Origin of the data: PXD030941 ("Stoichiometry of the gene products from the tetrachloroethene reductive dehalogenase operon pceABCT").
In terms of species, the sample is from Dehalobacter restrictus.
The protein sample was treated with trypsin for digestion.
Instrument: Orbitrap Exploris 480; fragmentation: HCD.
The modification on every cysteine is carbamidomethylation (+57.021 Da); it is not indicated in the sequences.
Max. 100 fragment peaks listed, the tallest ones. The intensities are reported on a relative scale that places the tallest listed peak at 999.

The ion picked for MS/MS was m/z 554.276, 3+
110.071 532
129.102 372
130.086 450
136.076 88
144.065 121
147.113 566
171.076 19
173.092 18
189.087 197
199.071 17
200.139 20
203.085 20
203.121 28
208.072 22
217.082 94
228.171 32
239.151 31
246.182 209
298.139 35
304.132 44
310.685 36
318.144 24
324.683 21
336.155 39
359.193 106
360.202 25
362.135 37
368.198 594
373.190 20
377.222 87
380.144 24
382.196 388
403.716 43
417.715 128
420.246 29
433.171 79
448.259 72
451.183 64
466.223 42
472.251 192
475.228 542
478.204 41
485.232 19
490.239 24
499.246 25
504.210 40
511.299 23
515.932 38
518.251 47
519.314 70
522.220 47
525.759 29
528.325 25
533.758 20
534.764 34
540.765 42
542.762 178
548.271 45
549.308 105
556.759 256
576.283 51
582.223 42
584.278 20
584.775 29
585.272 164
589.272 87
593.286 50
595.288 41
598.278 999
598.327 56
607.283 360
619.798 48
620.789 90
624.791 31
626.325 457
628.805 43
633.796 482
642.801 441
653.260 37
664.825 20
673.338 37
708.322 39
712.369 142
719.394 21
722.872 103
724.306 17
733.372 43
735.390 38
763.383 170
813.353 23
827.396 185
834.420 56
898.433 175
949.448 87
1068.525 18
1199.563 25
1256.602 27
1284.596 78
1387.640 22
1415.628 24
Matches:
* DTVRPGHADYTAMVK - 0.99
Mods: none
Theoretical neutral mass: 1659.8039 Da
Matched intensity: 77%
Cleavages seen: 13 of 14
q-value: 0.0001
Protein match: Chorismate synthase (aroC, A0A857DFM8)
Protein positions: 99-113
Fragment matches: 110.071 = imm. H | 129.102 = y1-H2O | 130.086 = y1-NH3 | 136.076 = imm. Y | 147.113 = y1 | 173.092 = int TA | 189.087 = a2 | 199.071 = b2-H2O | 203.085 = int AM | 217.082 = b2 | 228.171 = y2-H2O | 246.182 = y2 | 298.139 = b3-H2O | 304.132 = int TAM | 318.144 = int YTA-H2O | 336.155 = int YTA | 362.135 = int DYT-H2O | 373.190 = b7-H2O^2+ | 377.222 = y3 | 380.144 = int DYT | 382.196 = b7^2+ | 417.715 = b8^2+ | 448.259 = y4 | 451.183 = int ADYT | 466.223 = b9-H2O^2+ | 472.251 = b4 | 475.228 = b9^2+ | 478.204 = int PGHAD | 515.932 = y14^3+ | 518.251 = y9^2+ | 548.271 = parent-H2O^3+ | 549.308 = y5 | 556.759 = b10^2+ | 595.288 = y11^2+ | 598.278 = b11-H2O^2+ | 598.327 = a6 | 607.283 = b11^2+ | 626.325 = b6 | 633.796 = b12-H2O^2+ | 642.801 = b12^2+ | 664.825 = y12-NH3^2+ | 673.338 = y12^2+ | 708.322 = b13^2+ | 712.369 = y6 | 722.872 = y13^2+ | 735.390 = a7 | 763.383 = b7 | 827.396 = y7 | 834.420 = b8 | 898.433 = y8 | 949.448 = b9 | 1256.602 = a12 | 1284.596 = b12 | 1387.640 = a13 | 1415.628 = b13